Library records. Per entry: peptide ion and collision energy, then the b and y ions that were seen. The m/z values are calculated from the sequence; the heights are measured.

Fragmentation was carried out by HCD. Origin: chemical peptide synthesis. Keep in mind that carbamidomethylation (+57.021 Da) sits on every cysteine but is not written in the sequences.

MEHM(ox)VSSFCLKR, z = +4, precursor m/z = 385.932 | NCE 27
175.119,"220" (y1)
208.653,"40" (y3 2+)
273.096,"30" (b4 2+)
288.668,"140" (y4 2+)
303.214,"160" (y2)
362.202,"320" (y5 2+)
381.860,"10" (y9 3+)
398.149,"130" (b3)
405.718,"410" (y6 2+)
416.298,"340" (y3)
427.546,"170" (y10 3+)
449.234,"1000" (y7 2+)
470.560,"100" (y11 3+)
498.768,"220" (y8 2+)
545.185,"50" (b4)
572.286,"170" (y9 2+)
576.329,"530" (y4)
644.253,"20" (b5)
723.397,"170" (y5)
810.429,"90" (y6)
897.461,"120" (y7)

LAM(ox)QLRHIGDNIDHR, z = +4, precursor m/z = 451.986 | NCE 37
156.593,"40" (y2 2+)
175.119,"260" (y1)
185.128,"60" (b2)
214.106,"10" (y3 2+)
312.178,"1000" (y2)
413.694,"20" (y7 2+)
427.205,"140" (y3)
433.737,"30" (b7 2+)
470.236,"10" (y8 2+)
538.765,"10" (y9 2+)
540.289,"40" (y4)
573.307,"10" (b5)
576.303,"30" (b10 2+)
616.816,"20" (y10 2+)
633.325,"30" (b11 2+)
654.332,"90" (y5)
673.358,"40" (y11 2+)
729.408,"30" (b6)
737.387,"50" (y12 2+)
769.359,"30" (y6)
826.380,"160" (y7)
866.466,"30" (b7)
939.464,"20" (y8)

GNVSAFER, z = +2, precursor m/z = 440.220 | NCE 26
172.072,"590" (b2)
175.119,"70" (y1)
271.140,"90" (b3)
304.162,"30" (y2)
354.687,"30" (y6 2+)
358.172,"20" (b4)
451.230,"180" (y3)
522.267,"440" (y4)
609.299,"1000" (y5)
708.367,"250" (y6)

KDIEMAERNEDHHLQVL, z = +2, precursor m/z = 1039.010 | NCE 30
132.102,"20" (y1)
359.229,"40" (y3)
609.372,"160" (y5)
734.828,"80" (b12 2+)
746.431,"260" (y6)
796.386,"30" (y13 2+)
803.357,"630" (b13 2+)
817.376,"30" (b7)
859.899,"700" (b14 2+)
917.449,"230" (y15 2+)
923.929,"1000" (b15 2+)
973.477,"770" (b8)
974.963,"30" (y16 2+)
990.500,"20" (y8)
1216.563,"50" (b10)
1260.644,"20" (y10)
1331.590,"270" (b11)
1468.649,"90" (b12)

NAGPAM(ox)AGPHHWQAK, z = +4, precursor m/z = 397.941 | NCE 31
147.113,"550" (y1)
186.087,"450" (b2)
218.150,"530" (y2)
243.109,"70" (b3)
266.648,"70" (y4 2+)
301.824,"50" (y7 3+)
335.177,"600" (y5 2+)
340.162,"220" (b4)
346.208,"210" (y3)
403.706,"350" (y6 2+)
411.199,"390" (b5)
449.552,"280" (y12 3+)
452.233,"720" (y7 2+)
480.744,"560" (y8 2+)
516.262,"1000" (y9 2+)
532.288,"650" (y4)
589.780,"290" (y10 2+)
625.298,"440" (y11 2+)
669.347,"660" (y5)
686.304,"70" (b13 2+)
806.406,"140" (y6)
903.458,"60" (y7)
960.480,"60" (y8)
1031.517,"70" (y9)

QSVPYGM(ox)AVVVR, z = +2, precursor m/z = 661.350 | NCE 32
175.119,"101" (y1)
216.098,"354" (b2)
274.187,"38" (y2)
315.166,"316" (b3)
373.256,"89" (y3)
455.744,"25" (y8 2+)
472.324,"25" (y4)
504.271,"722" (y9 2+)
543.361,"76" (y5)
553.805,"76" (y10 2+)
690.397,"38" (y6)
747.418,"291" (y7)
910.482,"177" (y8)
1007.534,"1000" (y9)
1106.603,"63" (y10)
1193.635,"25" (y11)

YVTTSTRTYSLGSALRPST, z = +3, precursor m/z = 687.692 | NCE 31
120.066,"10" (y1)
263.139,"230" (b2)
304.150,"40" (y3)
364.187,"30" (b3)
460.251,"30" (y4)
573.336,"60" (y5)
644.373,"50" (y6)
731.405,"60" (y7)
755.405,"40" (y14 2+)
788.426,"190" (y8)
798.921,"100" (y15 2+)
849.444,"190" (y16 2+)
879.463,"30" (b16 2+)
899.968,"1000" (y17 2+)
910.463,"10" (b8)
949.503,"70" (y18 2+)
988.542,"30" (y10)
1073.526,"10" (b9)
1160.558,"20" (b10)

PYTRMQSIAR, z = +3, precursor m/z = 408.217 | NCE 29
175.119,"110" (y1)
246.156,"20" (y2)
259.640,"10" (b4 2+)
431.240,"30" (y7 2+)
446.272,"50" (y4)
481.764,"430" (y8 2+)
563.295,"1000" (y9 2+)
574.331,"40" (y5)
705.371,"50" (y6)

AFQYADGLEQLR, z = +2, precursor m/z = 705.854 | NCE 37
175.119,"260" (y1)
219.113,"290" (b2)
288.203,"90" (y2)
347.171,"210" (b3)
416.262,"210" (y3)
510.235,"30" (b4)
545.304,"220" (y4)
658.388,"70" (y5)
715.410,"1000" (y6)
830.437,"440" (y7)
901.474,"610" (y8)
1064.537,"530" (y9)
1192.596,"80" (y10)

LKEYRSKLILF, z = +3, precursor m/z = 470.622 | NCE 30
166.086,"1000" (y1)
242.186,"130" (b2)
279.170,"350" (y2)
371.229,"100" (b3)
389.216,"30" (b6 2+)
453.264,"180" (b7 2+)
509.806,"580" (b8 2+)
520.319,"110" (y8 2+)
566.348,"940" (b9 2+)
584.840,"370" (y9 2+)
622.890,"300" (b10 2+)
648.887,"430" (y10 2+)
690.393,"30" (b5)
777.425,"50" (b6)
905.520,"60" (b7)
1018.604,"170" (b8)
1131.688,"50" (b9)

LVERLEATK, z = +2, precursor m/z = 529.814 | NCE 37
147.113,"778" (y1)
213.160,"222" (b2)
248.160,"444" (y2)
319.198,"278" (y3)
370.719,"56" (b6 2+)
473.272,"111" (y8 2+)
498.303,"222" (b4)
561.324,"56" (y5)
611.388,"111" (b5)
717.425,"111" (y6)
740.430,"1000" (b6)
811.467,"722" (b7)
846.468,"500" (y7)
912.515,"278" (b8)
945.536,"278" (y8)

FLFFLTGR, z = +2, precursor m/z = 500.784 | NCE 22
232.140,"30" (y2)
261.160,"520" (b2)
333.188,"100" (y3)
370.708,"140" (y6 2+)
408.228,"130" (b3)
427.250,"20" (y7 2+)
446.272,"200" (y4)
555.297,"30" (b4)
593.341,"360" (y5)
668.381,"10" (b5)
740.409,"1000" (y6)
853.493,"50" (y7)

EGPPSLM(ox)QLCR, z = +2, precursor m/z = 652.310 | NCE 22
175.119,"70" (y1)
187.071,"10" (b2)
284.124,"20" (b3)
335.150,"130" (y2)
448.234,"60" (y3)
468.209,"10" (b5)
510.752,"20" (y8 2+)
559.278,"1000" (y9 2+)
576.292,"100" (y4)
581.293,"20" (b6)
587.789,"60" (y10 2+)
723.328,"170" (y5)
836.412,"120" (y6)
923.444,"110" (y7)
969.471,"10" (b9)
1020.497,"170" (y8)